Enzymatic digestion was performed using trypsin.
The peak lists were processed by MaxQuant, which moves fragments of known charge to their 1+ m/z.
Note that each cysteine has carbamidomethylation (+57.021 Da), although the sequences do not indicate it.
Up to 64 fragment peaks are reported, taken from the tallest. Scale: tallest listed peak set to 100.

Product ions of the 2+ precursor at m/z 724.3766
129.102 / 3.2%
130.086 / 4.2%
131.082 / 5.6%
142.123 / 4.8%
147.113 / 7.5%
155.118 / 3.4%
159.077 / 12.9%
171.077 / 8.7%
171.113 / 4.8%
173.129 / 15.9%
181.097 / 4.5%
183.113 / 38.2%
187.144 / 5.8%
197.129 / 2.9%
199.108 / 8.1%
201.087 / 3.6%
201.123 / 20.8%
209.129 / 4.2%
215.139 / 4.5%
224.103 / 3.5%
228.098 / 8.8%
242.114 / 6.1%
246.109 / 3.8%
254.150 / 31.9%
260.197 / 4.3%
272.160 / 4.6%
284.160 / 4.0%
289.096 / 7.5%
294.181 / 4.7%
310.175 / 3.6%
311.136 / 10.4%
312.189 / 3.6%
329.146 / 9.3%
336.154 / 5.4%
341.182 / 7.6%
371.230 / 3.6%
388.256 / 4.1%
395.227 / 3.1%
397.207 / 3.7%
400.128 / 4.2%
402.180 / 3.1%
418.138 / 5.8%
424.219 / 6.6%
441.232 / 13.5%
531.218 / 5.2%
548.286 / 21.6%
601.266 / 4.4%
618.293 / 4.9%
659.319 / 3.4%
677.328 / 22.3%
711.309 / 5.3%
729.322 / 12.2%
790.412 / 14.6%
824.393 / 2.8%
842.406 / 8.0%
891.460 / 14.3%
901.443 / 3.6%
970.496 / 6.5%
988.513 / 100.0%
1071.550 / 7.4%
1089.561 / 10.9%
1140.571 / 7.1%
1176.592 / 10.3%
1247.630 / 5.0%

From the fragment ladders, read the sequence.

The precursor has m/z 724.3766 and charge 2+, which gives a neutral mass of 1446.739 Da.

y ions, from the C-terminus, starting at water plus a proton (19.018):
y1 147.113: +128.095 = K
y2 260.197: +113.084 = L/I
y3 388.256: +128.059 = Q
y4 548.286: +160.030 = C(+57.02)
y5 677.328: +129.042 = E
y6 790.412: +113.084 = L/I
y7 891.460: +101.048 = T
y8 988.513: +97.053 = P
y9 1089.561: +101.048 = T
y10 1176.592: +87.031 = S
y11 1247.630: +71.038 = A
MH+ - last y ion: 200.12 = a mass that would fit L/I + S, or T + V

b series, reading in from the N-terminus, initial value a proton (1.007):
b2 201.123: +200.116 = a mass that would fit L/I + S, or T + V
b3 272.160: +71.037 = A

Reading, N- to C-terminus: [gap 200.116]ASTPTLECQLK (unresolved stretches are given as masses). L = Leu or Ile.

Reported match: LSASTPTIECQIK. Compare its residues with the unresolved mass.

LS accounts for the 200.116 gap (calc. 200.116).
The whole peptide comes to 1446.739 Da, against 1446.739 measured.

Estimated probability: 99%
Labelled peaks:
mz,ion
147.113,y1 +K
260.197,y2 +I
388.256,y3 +Q
548.286,y4 +C
677.328,y5 +E
790.412,y6 +I
891.460,y7 +T
988.513,y8 +P
1089.561,y9 +T
1176.592,y10 +S
1247.630,y11 +A
201.123,b2 +LS
272.160,b3 +A
129.102,y1-H2O
130.086,y1-NH3
371.230,y3-NH3
659.319,y5-H2O
970.496,y8-H2O
1071.550,y9-H2O
183.113,b2-H2O
254.150,b3-H2O
341.182,b4-H2O
173.129,a2
131.082,int SA-CO
159.077,int SA
171.113,int TP-CO
181.097,int TP-H2O
187.144,int TI-CO
197.129,int TI-H2O
199.108,int TP
215.139,int TI
228.098,int SAS-H2O
246.109,int SAS
289.096,int CQ
294.181,int PTI-H2O
312.189,int PTI
400.128,int ECQ-H2O
402.180,int CQI
418.138,int ECQ
441.232,int PTIE
601.266,int PTIEC
729.322,int PTIECQ